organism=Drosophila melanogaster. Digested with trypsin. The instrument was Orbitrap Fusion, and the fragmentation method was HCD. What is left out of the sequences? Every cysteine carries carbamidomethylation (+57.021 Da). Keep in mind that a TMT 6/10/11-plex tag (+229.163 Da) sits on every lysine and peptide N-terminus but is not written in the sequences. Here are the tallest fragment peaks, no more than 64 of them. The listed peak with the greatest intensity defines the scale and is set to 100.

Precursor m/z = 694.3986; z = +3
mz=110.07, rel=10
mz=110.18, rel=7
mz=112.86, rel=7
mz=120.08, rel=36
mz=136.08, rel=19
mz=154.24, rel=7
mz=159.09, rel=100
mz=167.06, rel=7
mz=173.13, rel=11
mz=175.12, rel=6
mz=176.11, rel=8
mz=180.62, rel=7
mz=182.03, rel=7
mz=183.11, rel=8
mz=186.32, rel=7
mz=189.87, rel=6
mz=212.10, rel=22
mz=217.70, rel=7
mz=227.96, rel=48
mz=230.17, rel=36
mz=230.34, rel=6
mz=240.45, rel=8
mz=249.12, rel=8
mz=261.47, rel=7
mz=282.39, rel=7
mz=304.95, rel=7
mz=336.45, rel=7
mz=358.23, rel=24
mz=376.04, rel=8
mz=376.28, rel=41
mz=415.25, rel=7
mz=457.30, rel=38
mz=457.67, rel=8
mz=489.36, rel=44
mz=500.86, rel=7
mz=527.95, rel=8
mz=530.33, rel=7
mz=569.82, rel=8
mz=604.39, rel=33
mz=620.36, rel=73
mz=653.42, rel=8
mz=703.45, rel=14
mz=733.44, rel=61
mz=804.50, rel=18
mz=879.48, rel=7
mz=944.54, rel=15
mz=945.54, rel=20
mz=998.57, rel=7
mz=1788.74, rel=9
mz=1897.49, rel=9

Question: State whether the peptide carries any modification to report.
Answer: No modification to report.

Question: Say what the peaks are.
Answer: immonium F 120.08, immonium Y 136.08, immonium W 159.09, int. PN 212.10, intact tag 230.17, int. FT 249.12, b(1) 358.23, y(1) 376.28, b(2) 457.30, y(2) 489.36, y(3) 604.39, b(3) 620.36, y(4) 703.45, b(4) 733.44, y(5) 804.50, b(6) 944.54

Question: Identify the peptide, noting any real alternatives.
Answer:
* QVYIPNWFTVDLK, 0.99

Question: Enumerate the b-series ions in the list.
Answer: b1, b2, b3, b4 and b6.

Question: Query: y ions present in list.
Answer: y1, y2, y3, y4 and y5.